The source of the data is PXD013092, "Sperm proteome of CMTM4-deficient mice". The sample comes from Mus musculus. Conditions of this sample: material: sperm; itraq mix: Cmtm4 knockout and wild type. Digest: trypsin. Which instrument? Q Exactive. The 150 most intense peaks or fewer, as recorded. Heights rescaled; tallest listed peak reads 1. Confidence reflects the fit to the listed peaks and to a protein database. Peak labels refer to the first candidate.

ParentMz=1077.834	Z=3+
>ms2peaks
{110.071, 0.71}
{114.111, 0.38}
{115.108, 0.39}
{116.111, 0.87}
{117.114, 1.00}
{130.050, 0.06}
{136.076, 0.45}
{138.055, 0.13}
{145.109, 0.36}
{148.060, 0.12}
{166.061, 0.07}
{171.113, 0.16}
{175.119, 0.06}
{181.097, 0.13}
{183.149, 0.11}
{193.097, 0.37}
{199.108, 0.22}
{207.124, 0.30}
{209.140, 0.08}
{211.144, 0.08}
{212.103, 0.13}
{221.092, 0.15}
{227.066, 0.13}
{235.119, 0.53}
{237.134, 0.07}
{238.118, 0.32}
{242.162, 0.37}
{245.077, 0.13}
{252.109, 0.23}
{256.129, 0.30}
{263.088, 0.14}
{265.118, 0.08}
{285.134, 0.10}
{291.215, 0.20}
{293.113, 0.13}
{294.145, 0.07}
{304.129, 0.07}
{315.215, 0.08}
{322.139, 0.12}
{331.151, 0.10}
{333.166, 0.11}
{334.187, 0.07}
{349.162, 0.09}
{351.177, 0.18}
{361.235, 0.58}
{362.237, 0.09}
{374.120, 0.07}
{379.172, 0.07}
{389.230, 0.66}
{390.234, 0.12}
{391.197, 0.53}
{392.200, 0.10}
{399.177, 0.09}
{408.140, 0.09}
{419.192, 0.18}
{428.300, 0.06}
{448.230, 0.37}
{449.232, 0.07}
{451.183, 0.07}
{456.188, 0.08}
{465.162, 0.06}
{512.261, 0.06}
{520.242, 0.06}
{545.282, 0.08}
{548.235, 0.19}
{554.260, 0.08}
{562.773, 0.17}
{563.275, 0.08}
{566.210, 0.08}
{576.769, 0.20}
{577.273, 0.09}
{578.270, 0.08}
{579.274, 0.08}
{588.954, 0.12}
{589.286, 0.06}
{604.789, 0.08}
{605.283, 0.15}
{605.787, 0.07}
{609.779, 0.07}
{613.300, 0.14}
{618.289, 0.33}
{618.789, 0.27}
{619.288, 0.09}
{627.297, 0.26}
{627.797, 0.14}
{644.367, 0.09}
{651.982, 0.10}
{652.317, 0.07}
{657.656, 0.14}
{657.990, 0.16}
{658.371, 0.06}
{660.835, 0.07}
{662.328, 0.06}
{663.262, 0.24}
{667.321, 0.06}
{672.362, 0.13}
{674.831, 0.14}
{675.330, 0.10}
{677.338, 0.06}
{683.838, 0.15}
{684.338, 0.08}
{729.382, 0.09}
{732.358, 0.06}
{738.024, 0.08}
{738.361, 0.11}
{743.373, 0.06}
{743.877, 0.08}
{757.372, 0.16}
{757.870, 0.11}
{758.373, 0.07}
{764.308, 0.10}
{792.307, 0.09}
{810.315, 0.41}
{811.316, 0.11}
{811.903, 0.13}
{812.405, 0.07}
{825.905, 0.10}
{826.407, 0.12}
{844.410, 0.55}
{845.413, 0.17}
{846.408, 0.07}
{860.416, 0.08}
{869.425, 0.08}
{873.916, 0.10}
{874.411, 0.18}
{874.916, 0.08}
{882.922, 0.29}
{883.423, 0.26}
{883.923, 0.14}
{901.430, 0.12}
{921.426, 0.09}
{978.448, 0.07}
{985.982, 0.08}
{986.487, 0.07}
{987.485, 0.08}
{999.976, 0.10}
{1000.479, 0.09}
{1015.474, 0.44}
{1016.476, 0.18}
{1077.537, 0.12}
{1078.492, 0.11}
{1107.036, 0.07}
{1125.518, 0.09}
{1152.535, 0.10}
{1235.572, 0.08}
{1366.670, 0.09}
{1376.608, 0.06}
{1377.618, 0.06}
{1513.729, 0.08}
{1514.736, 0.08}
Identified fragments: 148.060 -> y1, 263.088 -> y2, 810.315 -> y7, 242.162 -> b1, 389.230 -> b2, 672.362 -> b4, 729.382 -> b5, 844.410 -> b6, 901.430 -> b7, 1015.474 -> b8, 1152.535 -> b9, 576.769 -> b9++, 627.297 -> b10++, 1366.670 -> b11, 683.838 -> b11++, 1513.729 -> b12, 757.372 -> b12++, 825.905 -> b13++, 882.922 -> b14++, 999.976 -> b16++, 130.050 -> y1-H2O, 245.077 -> y2-H2O, 374.120 -> y3-H2O, 792.307 -> y7-H2O, 826.407 -> b6-H2O, 1235.572 -> b10-H2O, 618.289 -> b10-H2O++, 674.831 -> b11-H2O++, 873.916 -> b14-H2O++, 874.411 -> b14-NH3++, 361.235 -> a2, 644.367 -> a4, 987.485 -> a8, 171.113 -> int PT-CO, 181.097 -> int PT-H2O, 183.149 -> int PL-CO, 193.097 -> int GY-CO, 199.108 -> int PT, 207.124 -> int PH-CO, 209.140 -> int HV-CO, 211.144 -> int PL, 212.103 -> int NP, 221.092 -> int GY, 235.119 -> int PH, 237.134 -> int HV, 238.118 -> int PTG-H2O, 252.109 -> int NH, 256.129 -> int PTG, 265.118 -> int YE-CO, 285.134 -> int FH, 293.113 -> int YE, 304.129 -> int TGY-H2O, 322.139 -> int TGY, 334.187 -> int PHV, 349.162 -> int HNP, 351.177 -> int HVN, 399.177 -> int FHN, 408.140 -> int YED, 419.192 -> int PTGY, 448.230 -> int NPHV, 451.183 -> int TGYE, 456.188 -> int PWGD, 465.162 -> int GYED, 512.261 -> int LFHN, 545.282 -> int PHVNP, 548.235 -> int PTGYE, 658.371 -> int PHVNPL, 663.262 -> int PTGYED, 110.071 -> H immonium, 136.076 -> Y immonium, 145.109 -> tag ion, 114.111 -> reporter, 115.108 -> reporter, 116.111 -> reporter, 117.114 -> reporter, 362.237 -> a2 iso1, 390.234 -> b2 iso1, 449.232 -> int NPHV iso1, 577.273 -> b9++ iso1, 618.789 -> b10-H2O++ iso1, 619.288 -> b10-H2O++ iso2, 627.797 -> b10++ iso1, 675.330 -> b11-H2O++ iso1, 684.338 -> b11++ iso1, 757.870 -> b12++ iso1, 758.373 -> b12++ iso2, 811.316 -> y7 iso1, 845.413 -> b6 iso1, 874.916 -> b14-NH3++ iso1, 883.423 -> b14++ iso1, 883.923 -> b14++ iso2, 1000.479 -> b16++ iso1, 1016.476 -> b8 iso1, 1514.736 -> b12 iso1
Hits:
  (+144.10)-PFPWGDGNHTLFHNPHVNPLPTGYEDE - near certain
Formula: C146[13C]3H203N38[15N]O43 | Matched intensity: 77% | Protein: Cytochrome c oxidase subunit 6A1, mitochondrial (Cox6a1, P43024) | Protein's organism: Mus musculus | Observed mass: 3230.480 Da | Residues whose order the peaks leave open: P3-W4, P15-H16, V17-L20, P21-E25